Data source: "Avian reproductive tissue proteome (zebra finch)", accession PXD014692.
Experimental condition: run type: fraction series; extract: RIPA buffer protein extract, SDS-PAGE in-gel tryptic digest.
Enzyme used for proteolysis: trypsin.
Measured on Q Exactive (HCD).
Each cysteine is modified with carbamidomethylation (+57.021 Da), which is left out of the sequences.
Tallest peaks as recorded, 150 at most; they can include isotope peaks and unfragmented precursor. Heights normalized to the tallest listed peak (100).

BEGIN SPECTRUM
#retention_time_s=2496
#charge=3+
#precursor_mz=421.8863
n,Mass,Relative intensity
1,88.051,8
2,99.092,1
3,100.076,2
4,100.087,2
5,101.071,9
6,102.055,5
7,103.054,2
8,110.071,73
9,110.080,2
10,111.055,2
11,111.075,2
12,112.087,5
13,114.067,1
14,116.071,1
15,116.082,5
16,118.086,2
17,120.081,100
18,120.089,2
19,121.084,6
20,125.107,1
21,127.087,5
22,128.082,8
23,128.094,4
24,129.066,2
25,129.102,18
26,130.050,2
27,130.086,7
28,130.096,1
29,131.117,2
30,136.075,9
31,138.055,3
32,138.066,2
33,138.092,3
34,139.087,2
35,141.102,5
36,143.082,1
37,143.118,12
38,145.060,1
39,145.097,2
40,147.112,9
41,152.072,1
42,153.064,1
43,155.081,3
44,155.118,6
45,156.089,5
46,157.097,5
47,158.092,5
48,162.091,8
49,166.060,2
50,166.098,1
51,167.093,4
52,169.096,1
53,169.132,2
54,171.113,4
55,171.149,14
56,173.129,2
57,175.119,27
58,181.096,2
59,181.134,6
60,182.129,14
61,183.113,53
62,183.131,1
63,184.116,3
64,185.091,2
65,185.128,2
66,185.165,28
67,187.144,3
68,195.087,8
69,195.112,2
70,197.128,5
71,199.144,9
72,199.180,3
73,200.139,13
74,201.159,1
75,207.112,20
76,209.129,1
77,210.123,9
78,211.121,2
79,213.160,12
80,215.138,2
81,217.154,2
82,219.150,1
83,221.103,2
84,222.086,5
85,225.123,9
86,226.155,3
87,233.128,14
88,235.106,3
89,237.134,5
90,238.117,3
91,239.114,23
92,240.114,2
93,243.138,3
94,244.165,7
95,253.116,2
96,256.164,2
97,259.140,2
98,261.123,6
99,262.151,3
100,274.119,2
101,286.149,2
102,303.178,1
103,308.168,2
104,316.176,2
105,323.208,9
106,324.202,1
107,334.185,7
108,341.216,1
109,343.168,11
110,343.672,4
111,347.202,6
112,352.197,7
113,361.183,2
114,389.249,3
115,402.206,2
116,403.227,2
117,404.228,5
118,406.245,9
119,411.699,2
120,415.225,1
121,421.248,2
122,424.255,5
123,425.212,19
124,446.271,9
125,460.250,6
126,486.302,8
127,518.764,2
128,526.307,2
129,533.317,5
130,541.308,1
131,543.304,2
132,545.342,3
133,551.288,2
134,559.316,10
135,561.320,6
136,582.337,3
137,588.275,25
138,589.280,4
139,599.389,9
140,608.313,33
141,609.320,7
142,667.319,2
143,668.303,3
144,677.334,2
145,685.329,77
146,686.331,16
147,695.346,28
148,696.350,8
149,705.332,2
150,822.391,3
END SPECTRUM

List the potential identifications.
QVLTHPYYSR
Confidence: very strong, 99%

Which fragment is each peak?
{"175.12": "y1", "262.15": "y2", "425.21": "y3", "588.28": "y4", "685.33": "y5", "343.17": "y5++", "822.39": "y6", "411.70": "y6++", "518.76": "y8++", "341.22": "b3", "158.09": "y1-NH3", "667.32": "y5-H2O", "668.30": "y5-NH3", "210.12": "b2-H2O", "323.21": "b3-H2O", "424.26": "b4-H2O", "561.32": "b5-H2O", "101.07": "a1", "200.14": "a2", "334.19": "int LTH-H2O", "352.20": "int LTH", "110.07": "Imm-H", "112.09": "Imm-R-NH3", "136.08": "Imm-Y", "111.08": "Imm-H isotope", "343.67": "y5++ isotope", "589.28": "y4 isotope", "686.33": "y5 isotope"}

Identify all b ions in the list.
b3.

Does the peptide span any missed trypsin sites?
There are none.

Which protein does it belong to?
Acrosin (LOC105759945, H0ZWX1), residues 133 to 142.

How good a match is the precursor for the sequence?
Calculated m/z: 421.8875; error: -2.9 ppm.